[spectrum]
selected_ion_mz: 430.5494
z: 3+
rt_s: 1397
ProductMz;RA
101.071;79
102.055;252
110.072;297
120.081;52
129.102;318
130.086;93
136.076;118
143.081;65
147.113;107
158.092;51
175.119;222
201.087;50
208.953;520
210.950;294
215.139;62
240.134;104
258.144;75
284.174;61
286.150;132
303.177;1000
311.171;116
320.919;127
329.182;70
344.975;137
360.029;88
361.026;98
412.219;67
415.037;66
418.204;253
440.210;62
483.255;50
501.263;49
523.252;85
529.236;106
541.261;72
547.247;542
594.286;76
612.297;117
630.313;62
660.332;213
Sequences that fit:
  EKAETALEDQR (99%)
Theoretical neutral mass: 1288.6259 Da
Explained intensity: 56%
Cleavages seen: 7 of 10
Protein match: FI01414p (Mtr3, Q9VW53)
Measured neutral mass: 1288.626 Da
Residues the ladder does not order: E1-K2, E4-A6
Explained peaks: 175.119 [y1], 303.177 [y2], 418.204 [y3], 547.247 [y4], 660.332 [y5], 258.144 [b2], 329.182 [b3], 630.313 [b6], 158.092 [y1-NH3], 286.150 [y2-NH3], 529.236 [y4-H2O], 240.134 [b2-H2O], 311.171 [b3-H2O], 440.210 [b4-H2O], 541.261 [b5-H2O], 612.297 [b6-H2O], 102.055 [a1], 201.087 [internal-AE], 101.071 [imm Q]

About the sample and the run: Origin (species): Drosophila melanogaster. Proteins were proteolysed with trypsin. Mass spectrometer Q Exactive, fragmentation HCD.